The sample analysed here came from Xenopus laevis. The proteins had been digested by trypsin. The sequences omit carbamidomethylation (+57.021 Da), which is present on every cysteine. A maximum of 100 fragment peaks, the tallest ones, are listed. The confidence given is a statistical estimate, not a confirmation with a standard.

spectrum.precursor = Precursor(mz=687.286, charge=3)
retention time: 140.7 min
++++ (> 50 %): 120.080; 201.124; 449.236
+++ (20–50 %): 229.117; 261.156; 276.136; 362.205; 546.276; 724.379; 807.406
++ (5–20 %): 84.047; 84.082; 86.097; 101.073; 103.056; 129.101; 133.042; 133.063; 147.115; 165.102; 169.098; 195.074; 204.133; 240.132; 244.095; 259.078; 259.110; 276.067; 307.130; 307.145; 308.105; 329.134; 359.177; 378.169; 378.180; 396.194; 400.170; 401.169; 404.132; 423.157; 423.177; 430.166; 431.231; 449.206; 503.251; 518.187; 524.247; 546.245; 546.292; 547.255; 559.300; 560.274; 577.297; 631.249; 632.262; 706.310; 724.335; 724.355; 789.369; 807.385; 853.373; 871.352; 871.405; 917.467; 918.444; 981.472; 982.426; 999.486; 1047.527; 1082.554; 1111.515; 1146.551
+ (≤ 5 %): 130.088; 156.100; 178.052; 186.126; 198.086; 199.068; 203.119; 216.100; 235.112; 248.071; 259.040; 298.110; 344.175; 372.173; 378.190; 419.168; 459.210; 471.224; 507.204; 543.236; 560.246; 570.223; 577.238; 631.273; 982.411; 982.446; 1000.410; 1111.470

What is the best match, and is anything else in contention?
DCQNINEADFFCPAACK - firm

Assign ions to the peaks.
Imm-E-18 84.047, Imm-K-17 84.082, Imm-L/I 86.097, Imm-Q 101.073, Imm-F 120.080, y1-18 129.101, y1-17 130.088, Imm-C(cam) 133.042, y1 147.115, internal PAA 240.132, a2 248.071, b2 276.067, y2 307.145, internal CPA 329.134, y3 378.180, internal CPAA 400.170, b3 404.132, internal NEAD 430.166, y4 449.206, internal NINE 471.224, y5 546.276, b5 631.249, y6 706.310, y7 853.373, y8 1000.410
Likely co-fragmented peptide: DIFQM[+15.9949]FQSTGGK [z=2] - y2 204.133, b2 229.117, y3 261.156, y4 362.205, y5 449.236, y6 577.297, y7 724.355, y8 871.405